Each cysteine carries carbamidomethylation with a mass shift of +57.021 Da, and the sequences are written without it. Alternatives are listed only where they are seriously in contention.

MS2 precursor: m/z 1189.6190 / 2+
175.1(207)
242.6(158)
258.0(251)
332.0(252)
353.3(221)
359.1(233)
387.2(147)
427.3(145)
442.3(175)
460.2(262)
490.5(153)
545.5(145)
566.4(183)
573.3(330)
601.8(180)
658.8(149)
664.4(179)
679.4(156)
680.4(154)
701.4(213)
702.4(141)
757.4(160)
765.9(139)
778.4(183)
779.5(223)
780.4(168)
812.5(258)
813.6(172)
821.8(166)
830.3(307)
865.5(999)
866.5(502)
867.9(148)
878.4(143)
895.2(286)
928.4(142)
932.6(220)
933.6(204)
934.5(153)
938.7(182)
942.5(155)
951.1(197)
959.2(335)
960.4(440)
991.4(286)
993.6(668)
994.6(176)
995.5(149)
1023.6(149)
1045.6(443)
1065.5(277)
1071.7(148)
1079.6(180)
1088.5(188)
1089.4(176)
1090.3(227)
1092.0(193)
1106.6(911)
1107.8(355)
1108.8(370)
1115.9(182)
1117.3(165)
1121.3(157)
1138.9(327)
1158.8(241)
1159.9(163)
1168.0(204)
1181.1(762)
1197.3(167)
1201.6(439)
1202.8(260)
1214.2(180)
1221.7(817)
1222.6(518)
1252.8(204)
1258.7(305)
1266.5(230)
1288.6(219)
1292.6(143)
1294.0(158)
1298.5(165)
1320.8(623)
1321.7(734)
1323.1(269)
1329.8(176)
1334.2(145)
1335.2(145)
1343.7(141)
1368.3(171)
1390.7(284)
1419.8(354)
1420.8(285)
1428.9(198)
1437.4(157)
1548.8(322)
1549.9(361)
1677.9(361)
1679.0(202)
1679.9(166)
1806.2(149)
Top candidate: TTEQLQEEVVDLKGELFMLR
Confidence: high, 99%
Modified residues: none | Precursor error: +1.5 ppm | Matched intensity: 43% | Bond coverage: 12 of 19 | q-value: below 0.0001 | Neutral mass: 2377.223 Da
Fragment assignments:
175.1 → a2 or y1
442.3 → b4-H2O
460.2 → b4
566.4 → y4
573.3 → b5
679.4 → y5
701.4 → b6
757.4 → b13++
812.5 → b7-H2O
813.6 → b7-H2O isotope
830.3 → b7
865.5 → y7
866.5 → y7 isotope
942.5 → b8-NH3
960.4 → y16++
993.6 → y8
994.6 → y8 isotope
1106.6 → y9
1107.8 → y9 isotope
1181.1 → prec-H2O++
1221.7 → y10
1222.6 → y10 isotope
1320.8 → y11
1419.8 → y12
1420.8 → y12 isotope
1548.8 → y13
1549.9 → y13 isotope
1677.9 → y14
1679.0 → y14 isotope

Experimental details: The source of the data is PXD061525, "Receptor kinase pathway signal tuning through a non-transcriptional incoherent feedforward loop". Sample from Arabidopsis thaliana. The study asks how CLE45 peptide signalling through the receptor kinase BAM3 regulates its downstream effector MAKR5 in Arabidopsis vascular development. MAKR5-GFP was immunoprecipitated from wild-type or bam3-2 backgrounds after mock or CLE45 treatment in three experiments (roots, seedlings, VISUAL-assay cotyledons). Interactors and MAKR5 phosphorylation were analysed by LC-MS/MS. The digesting enzyme was trypsin. Instrument used: Orbitrap Fusion. MS2 resolution: low (0.5 m/z tolerance).